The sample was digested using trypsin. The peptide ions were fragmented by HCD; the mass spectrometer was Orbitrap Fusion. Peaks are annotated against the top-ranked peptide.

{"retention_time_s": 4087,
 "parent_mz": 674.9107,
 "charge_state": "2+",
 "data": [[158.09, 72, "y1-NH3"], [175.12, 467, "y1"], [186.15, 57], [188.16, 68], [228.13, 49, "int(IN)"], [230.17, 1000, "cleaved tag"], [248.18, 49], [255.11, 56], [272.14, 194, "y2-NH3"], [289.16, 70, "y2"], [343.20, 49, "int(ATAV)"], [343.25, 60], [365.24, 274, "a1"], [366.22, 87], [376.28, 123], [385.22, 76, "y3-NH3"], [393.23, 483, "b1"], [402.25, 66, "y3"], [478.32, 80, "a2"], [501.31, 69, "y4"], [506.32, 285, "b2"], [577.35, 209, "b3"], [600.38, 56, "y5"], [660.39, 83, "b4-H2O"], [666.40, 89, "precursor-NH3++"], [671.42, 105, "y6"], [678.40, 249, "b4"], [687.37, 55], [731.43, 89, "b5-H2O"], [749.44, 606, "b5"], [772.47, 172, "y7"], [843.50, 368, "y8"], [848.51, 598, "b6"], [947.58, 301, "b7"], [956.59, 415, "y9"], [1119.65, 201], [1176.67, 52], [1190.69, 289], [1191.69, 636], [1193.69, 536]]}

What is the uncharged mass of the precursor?
1347.807 Da, calculated as (m/z − 1.00728) × 2.

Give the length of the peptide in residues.
Number of residues: 10.

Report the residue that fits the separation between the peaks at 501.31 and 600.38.
Gap of 99.07 observed, consistent with residue mass 99.07 for valine (V).

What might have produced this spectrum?
(tmt)-YLATAVVINR
Match confidence: 0.99

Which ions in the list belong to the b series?
b1, b2, b3, b4, b5, b6 and b7.

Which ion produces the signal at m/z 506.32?
Ion: b2. m/z: 506.32. Corresponds to the first 2 residues (YL), charge 1+.

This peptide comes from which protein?
Eukaryotic translation initiation factor 3 subunit E (eIF3e, O77410), residues 253 to 262.